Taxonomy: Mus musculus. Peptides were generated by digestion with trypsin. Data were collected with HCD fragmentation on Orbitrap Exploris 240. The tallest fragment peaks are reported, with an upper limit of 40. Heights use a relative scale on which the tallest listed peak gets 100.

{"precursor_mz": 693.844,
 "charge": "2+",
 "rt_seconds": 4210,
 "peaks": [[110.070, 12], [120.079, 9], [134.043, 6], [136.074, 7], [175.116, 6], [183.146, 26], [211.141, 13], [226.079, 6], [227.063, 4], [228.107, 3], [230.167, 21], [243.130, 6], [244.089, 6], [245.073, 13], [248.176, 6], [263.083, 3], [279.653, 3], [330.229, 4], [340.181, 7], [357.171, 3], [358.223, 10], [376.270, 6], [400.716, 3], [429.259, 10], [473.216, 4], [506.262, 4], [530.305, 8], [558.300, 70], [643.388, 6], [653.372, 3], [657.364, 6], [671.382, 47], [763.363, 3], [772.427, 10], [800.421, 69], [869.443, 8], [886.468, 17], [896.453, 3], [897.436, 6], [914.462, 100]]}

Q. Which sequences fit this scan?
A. (tmt)-QAEIENPLED (confidence 99%)

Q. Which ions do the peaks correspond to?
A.
- 134.043: y1+
- 183.146: internal PL-CO
- 211.141: internal PL
- 226.079: internal EN-H2O
- 230.167: tag ion
- 243.130: internal EI
- 244.089: internal EN
- 245.073: y2-H2O+
- 263.083: y2+
- 330.229: a1+
- 340.181: internal PLE
- 357.171: internal IEN
- 358.223: b1+
- 429.259: b2+
- 473.216: y4+
- 530.305: a3+
- 558.300: b3+
- 643.388: a4+
- 653.372: b4-H2O+
- 671.382: b4+
- 772.427: a5+
- 800.421: b5+
- 886.468: a6+
- 896.453: b6-H2O+
- 897.436: b6-NH3+
- 914.462: b6+

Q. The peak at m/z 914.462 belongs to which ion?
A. Peak m/z 914.462 -> b6+: the first 6 residues (QAEIEN), charge 1+.